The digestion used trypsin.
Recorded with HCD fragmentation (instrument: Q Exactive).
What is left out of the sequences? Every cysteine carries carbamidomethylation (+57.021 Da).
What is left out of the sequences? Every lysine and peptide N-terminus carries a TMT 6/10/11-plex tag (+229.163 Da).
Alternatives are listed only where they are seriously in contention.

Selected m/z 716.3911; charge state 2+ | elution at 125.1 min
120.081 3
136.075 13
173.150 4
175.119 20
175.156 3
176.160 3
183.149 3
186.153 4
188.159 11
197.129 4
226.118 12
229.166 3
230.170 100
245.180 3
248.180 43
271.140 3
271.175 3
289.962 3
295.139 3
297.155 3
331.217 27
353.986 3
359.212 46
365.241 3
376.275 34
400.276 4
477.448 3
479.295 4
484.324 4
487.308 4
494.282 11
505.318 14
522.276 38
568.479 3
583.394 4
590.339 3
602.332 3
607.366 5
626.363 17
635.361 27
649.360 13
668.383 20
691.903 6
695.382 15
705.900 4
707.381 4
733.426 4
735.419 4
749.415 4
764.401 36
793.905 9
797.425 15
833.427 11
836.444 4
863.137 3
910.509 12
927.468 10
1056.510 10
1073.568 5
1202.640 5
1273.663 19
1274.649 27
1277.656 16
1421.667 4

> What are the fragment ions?
230.170: intact tag
359.212: b1
522.276: b2
764.401: b4
376.275: y1
331.217: a1
635.361: b3
668.383: y3
797.425: y4
505.318: y2
136.075: immonium Y
910.509: y5
494.282: a2
927.468: b5
1056.510: b6
607.366: a3
1073.568: y6
487.308: y2-H2O
707.381: precursor-H2O++

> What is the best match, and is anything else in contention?
EYLEYEK
Confidence: near certain